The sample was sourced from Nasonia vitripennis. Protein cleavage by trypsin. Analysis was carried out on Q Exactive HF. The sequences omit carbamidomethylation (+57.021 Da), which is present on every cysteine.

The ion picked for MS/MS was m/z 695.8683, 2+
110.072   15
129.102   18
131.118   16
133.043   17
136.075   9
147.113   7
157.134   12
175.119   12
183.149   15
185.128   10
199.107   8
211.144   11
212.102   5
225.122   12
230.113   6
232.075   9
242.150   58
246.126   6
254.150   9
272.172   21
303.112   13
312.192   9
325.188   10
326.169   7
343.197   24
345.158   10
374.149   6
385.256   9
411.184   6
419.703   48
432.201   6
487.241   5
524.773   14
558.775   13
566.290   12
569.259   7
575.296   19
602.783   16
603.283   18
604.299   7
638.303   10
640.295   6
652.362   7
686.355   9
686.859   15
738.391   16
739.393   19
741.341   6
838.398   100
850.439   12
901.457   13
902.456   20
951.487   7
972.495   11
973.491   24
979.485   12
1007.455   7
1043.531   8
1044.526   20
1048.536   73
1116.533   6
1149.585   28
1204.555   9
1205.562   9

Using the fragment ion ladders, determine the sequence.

The precursor ion (m/z 695.8683, charge 2+) has a neutral mass of 1389.722 Da.

y series, read from the C-terminus, beginning at water plus a proton (19.018):
y1 175.119: +156.101 = R
y2 272.172: +97.053 = P
y3 432.201: +160.029 = C(+57.02)
y4 569.259: +137.058 = H
y5 640.295: +71.036 = A
y6 741.341: +101.046 = T
y7 838.398: +97.057 = P
y8 951.487: +113.089 = L/I
y9 1048.536: +97.049 = P
y10 1149.585: +101.049 = T
What is left from the last y ion to MH+: 241.14 = a gap consistent with L/I + Q

With a proton (1.007) as the starting point, the b ladder from the N-terminus reads:
b2 242.150: +241.143 = a gap consistent with L/I + Q
b3 343.197: +101.047 = T

These singly charged ions give only part of the sequence: (241.143 Da)TPLPTAHCPR. L stands for leucine or isoleucine, which have the same mass.

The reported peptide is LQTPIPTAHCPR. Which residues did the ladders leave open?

Gap 241.143 -> LQ (241.143)
Its calculated mass is 1389.719 Da, and the precursor gives 1389.722.

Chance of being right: 0.99
Annotated peaks:
Imm-H: 110.07
Imm-C(cam): 133.04
y1: 175.12
internal-PI-CO: 183.15
internal-TP: 199.11
internal-PI: 211.14
internal-QT-H2O: 212.10
b2-NH3: 225.12
internal-QT: 230.11
b2: 242.15
y2: 272.17
internal-TPI: 312.19
b3-H2O: 325.19
b3-NH3: 326.17
b3: 343.20
y7++: 419.70
y3: 432.20
y9++: 524.77
y10-H2O++: 566.29
y4: 569.26
y10++: 575.30
y5: 640.30
prec-H2O++: 686.86
y6: 741.34
y7: 838.40
y8: 951.49
y9: 1048.54
y10: 1149.59
Looks chimeric with: IACAAYSHELPR (2+, m/z 694.34): b2 185.13, b3 345.16, y3 385.26, y6 738.39, y7 901.46, y8 972.50, y9 1043.53